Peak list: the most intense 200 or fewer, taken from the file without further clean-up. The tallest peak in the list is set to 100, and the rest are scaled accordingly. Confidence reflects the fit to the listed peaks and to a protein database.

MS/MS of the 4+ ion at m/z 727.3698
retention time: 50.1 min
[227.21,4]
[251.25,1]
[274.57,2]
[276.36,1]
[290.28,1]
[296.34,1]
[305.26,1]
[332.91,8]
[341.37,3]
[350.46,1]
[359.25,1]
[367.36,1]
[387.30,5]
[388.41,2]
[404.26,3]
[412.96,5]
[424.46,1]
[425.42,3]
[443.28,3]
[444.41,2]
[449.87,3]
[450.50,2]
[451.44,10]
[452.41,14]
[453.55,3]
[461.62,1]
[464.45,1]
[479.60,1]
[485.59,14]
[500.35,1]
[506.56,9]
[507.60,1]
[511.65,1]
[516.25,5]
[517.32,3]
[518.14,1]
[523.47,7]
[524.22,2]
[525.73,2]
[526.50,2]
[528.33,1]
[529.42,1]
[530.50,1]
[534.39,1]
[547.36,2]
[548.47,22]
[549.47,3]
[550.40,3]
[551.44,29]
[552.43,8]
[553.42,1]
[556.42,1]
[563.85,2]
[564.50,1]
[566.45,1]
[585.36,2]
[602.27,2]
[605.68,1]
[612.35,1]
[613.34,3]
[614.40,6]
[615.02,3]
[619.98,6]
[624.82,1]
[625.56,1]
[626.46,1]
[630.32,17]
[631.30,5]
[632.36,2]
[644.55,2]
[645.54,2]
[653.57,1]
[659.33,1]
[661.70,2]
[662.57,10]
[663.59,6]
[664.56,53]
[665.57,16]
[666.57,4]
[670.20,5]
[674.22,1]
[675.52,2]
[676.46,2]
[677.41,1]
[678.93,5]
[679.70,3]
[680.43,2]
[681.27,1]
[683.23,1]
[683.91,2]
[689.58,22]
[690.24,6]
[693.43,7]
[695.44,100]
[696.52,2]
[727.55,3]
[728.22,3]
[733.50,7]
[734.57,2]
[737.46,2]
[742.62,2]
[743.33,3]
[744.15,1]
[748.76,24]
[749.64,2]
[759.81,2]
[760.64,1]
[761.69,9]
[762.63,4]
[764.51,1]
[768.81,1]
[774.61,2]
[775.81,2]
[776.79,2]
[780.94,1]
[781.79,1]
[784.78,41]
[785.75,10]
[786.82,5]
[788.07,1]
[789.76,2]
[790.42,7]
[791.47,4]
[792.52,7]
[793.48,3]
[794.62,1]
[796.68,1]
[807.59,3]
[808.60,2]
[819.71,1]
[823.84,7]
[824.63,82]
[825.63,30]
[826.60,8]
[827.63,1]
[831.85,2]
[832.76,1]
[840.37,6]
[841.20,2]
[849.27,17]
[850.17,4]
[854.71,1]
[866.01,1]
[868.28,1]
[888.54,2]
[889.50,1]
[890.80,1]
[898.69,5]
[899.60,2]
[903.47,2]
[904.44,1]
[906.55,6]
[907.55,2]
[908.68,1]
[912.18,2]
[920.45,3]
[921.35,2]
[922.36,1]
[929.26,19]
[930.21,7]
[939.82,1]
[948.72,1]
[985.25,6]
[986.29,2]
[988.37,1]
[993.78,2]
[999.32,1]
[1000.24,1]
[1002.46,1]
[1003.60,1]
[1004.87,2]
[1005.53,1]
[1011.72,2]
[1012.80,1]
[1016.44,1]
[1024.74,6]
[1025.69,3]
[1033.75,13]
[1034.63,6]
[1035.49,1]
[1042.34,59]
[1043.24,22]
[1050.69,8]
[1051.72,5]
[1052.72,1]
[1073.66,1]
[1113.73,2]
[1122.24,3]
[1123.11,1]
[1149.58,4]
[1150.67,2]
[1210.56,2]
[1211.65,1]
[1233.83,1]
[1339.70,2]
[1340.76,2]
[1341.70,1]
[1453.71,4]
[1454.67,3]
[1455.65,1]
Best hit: (+304.21)-FVLC(+57.02)PEC(+57.02)ENPETDLHVNPK(+304.21)
Probability: 0.99
Modifications: an iTRAQ 8-plex tag on the N-terminus, carbamidomethylation on C4, carbamidomethylation on C7 and an iTRAQ 8-plex tag on K19
Formula: C113[13C]14H200N32[15N]2O39S2
Calculated mass: 2905.4564 Da
Precursor mass error: -2.2 ppm
Intensity explained: 58%
Bonds covered: 14 of 18
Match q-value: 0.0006
Measured neutral mass: 2905.450 Da
Labelled peaks: y15+++ (695.44), b4 (824.63), y15++ (1042.34), b3 (664.56), y11++ (784.78), b4 isotope (825.63), b2 (551.44), y16+++ (748.76), y2 (548.47), y13++ (929.26), y12++ (849.27), b3 isotope (665.57), b1 (452.41), y10+++ (485.59), y3 (662.57), y1 (451.44), y4 (761.69), y6++ (506.56), b3++ (332.91), b6 (1050.69), b2 isotope (552.43), y3 isotope (663.59), y5 (898.69), b6 isotope (1051.72), y4 isotope (762.63), b9 (1453.71), y2 isotope (549.47), b1 isotope (453.55), b9 isotope (1454.67), y16++ (1122.24), y6 (1011.72), y3-H2O (644.55), y5 isotope (899.60), y6 isotope (1012.80)

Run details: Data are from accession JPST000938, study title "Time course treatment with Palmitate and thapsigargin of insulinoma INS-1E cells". The origin of the sample is Rattus rattus. Conditions of this sample: material: INS-1E insulinoma cells; strain: INS-1E. The protease here was trypsin. Fragmentation by CID; spectra measured on LTQ Orbitrap Velos. Expect fragment mass errors of up to 0.5 m/z.